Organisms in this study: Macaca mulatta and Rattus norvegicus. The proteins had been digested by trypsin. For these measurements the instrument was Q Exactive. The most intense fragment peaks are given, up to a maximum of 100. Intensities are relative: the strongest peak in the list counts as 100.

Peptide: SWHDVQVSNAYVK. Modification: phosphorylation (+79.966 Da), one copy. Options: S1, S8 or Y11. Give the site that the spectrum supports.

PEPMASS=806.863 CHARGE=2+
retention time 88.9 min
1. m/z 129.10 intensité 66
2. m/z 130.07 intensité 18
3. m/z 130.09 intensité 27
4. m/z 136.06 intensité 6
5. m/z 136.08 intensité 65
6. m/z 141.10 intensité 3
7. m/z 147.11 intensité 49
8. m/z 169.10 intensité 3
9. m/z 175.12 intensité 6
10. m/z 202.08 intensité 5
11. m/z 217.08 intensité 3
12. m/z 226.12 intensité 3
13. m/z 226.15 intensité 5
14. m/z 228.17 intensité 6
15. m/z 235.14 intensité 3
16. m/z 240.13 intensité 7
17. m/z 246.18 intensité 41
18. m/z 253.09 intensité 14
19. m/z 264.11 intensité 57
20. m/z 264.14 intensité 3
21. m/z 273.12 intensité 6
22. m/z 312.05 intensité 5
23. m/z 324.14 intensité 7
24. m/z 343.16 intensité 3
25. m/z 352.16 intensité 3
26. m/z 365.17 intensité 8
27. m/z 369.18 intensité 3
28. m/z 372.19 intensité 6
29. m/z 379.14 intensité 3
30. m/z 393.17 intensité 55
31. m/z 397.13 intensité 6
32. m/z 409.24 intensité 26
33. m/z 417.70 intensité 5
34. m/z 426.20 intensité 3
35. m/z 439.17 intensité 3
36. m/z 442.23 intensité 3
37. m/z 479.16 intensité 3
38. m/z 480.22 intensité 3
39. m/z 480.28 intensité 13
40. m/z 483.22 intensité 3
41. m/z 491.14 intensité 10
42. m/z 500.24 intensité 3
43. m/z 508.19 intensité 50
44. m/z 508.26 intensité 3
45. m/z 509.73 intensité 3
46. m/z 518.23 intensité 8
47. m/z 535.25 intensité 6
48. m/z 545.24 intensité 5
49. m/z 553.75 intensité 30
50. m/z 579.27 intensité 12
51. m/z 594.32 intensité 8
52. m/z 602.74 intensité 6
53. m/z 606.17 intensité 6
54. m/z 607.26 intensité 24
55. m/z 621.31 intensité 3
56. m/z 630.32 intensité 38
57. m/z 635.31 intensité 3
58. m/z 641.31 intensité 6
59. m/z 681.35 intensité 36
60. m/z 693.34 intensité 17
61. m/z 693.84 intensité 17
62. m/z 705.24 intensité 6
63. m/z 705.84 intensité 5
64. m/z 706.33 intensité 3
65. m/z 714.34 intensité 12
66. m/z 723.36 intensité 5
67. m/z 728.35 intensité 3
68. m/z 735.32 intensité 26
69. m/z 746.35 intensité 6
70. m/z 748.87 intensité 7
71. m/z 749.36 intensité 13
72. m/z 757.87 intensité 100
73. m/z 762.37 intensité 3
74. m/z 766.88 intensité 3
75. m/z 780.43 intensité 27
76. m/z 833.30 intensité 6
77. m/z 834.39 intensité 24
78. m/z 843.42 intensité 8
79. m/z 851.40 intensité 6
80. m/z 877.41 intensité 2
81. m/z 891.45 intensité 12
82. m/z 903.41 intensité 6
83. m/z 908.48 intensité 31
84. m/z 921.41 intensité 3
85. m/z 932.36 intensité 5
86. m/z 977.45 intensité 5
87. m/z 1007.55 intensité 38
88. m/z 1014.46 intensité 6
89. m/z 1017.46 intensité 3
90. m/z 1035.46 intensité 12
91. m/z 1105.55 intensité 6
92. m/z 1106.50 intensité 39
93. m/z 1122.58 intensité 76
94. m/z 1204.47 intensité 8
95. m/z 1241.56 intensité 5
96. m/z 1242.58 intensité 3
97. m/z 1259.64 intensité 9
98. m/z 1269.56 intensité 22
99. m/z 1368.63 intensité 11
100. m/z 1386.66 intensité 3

So it is S1: S(ph)WHDVQVSNAYVK. With the modification on S1 there is a fit to y11^2+ at 630.32, y9 at 1007.55 and y10 at 1122.58; with it on S8 there is not. y11^2+ at 630.32, y9 at 1007.55 and y10 at 1122.58 can be matched with the modification on S1, but not with it on Y11.

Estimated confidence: 0.99
Fragment annotation: 757.87 (prec-H3PO4^2+), 1122.58 (y10), 129.10 (y1-H2O), 136.08 (immonium Y), 393.17 (b3-H3PO4), 508.19 (b4-H3PO4), 147.11 (y1), 246.18 (y2), 1106.50 (b10-H3PO4), 1007.55 (y9), 630.32 (y11^2+), 681.35 (y6), 908.48 (y8), 553.75 (b10-H3PO4^2+), 780.43 (y7), 130.09 (y1-NH3), 735.32 (b6-H3PO4), 409.24 (y3), 834.39 (b7-H3PO4), 607.26 (b5-H3PO4), 1269.56 (b11-H3PO4), 253.09 (HD internal), 480.28 (y4), 891.45 (y8-NH3), 1035.46 (b9-H3PO4), 1368.63 (b12-H3PO4), 491.14 (b3), 1259.64 (y11), 594.32 (y5), 518.23 (b9-H3PO4^2+), 1204.47 (b10), 324.14 (WH internal), 602.74 (b10^2+), 273.12 (SNA internal), 228.17 (y2-H2O), 606.17 (b4), 1105.55 (y10-NH3), 705.24 (b5), 372.19 (VSNA internal), 833.30 (b6), 417.70 (b7-H3PO4^2+), 723.36 (y12^2+), 202.08 (SN internal), 932.36 (b7), 921.41 (b8-H3PO4), 480.22 (HDVQ internal), 343.16 (DVQ internal), 442.23 (DVQV internal), 439.17 (WHD internal), 621.31 (y11-H2O^2+), 352.16 (HDV internal)